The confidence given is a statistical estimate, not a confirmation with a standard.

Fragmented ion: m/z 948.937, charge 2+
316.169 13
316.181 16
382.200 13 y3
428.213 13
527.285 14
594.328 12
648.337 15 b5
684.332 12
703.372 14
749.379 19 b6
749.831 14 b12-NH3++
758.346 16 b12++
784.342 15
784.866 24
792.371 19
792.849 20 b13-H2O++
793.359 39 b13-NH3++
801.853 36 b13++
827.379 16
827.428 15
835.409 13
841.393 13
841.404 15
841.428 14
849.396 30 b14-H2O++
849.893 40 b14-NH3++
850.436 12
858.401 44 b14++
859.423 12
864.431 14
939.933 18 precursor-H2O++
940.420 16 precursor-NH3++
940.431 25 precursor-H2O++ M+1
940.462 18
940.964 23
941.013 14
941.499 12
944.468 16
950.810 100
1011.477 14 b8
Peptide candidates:
* LKDYQTDFDFNQSLY | 90%
Source protein: dTDP-4-dehydrorhamnose 3,5-epimerase (rfbC, A0A858XPS8)
Order not shown by the fragments: L1-Q5, D7-F8, D9-Q12

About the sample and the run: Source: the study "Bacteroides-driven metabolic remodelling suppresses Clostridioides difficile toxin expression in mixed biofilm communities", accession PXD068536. The biological source of the sample is Phocaeicola dorei CL02T00C15. Recorded for this sample: strain: CL02T00C15; medium: SAB+ broth. Protease for the digest: trypsin. Measurements were performed with timsTOF Pro as the instrument.